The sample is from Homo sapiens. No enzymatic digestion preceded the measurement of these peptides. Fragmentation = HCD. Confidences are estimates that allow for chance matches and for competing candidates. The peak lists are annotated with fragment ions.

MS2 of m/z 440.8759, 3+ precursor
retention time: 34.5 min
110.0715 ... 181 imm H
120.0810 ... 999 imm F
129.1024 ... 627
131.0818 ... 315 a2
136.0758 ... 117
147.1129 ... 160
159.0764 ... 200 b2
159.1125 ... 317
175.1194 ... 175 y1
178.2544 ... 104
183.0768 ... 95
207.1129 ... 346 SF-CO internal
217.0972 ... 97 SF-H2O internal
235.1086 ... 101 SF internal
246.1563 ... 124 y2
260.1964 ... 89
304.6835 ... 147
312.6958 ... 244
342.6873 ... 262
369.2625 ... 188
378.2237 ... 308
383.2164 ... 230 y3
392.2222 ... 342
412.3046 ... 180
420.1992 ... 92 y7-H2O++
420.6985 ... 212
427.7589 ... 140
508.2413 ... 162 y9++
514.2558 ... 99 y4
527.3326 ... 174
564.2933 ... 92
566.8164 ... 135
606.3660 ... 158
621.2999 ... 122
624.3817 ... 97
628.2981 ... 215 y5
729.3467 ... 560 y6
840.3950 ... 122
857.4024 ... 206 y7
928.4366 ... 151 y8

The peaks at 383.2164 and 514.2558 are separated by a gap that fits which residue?
Observed 131.0394, residue mass 131.0405, matched to methionine (M).

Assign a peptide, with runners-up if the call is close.
#1 ASFSAQTNMHAR, 99%

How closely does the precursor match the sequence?
Calculated m/z: 440.8753; error: +1.4 ppm.

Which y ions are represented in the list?
y1, y2, y3, y4, y5, y6, y7, y8 and y9.

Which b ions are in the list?
b2.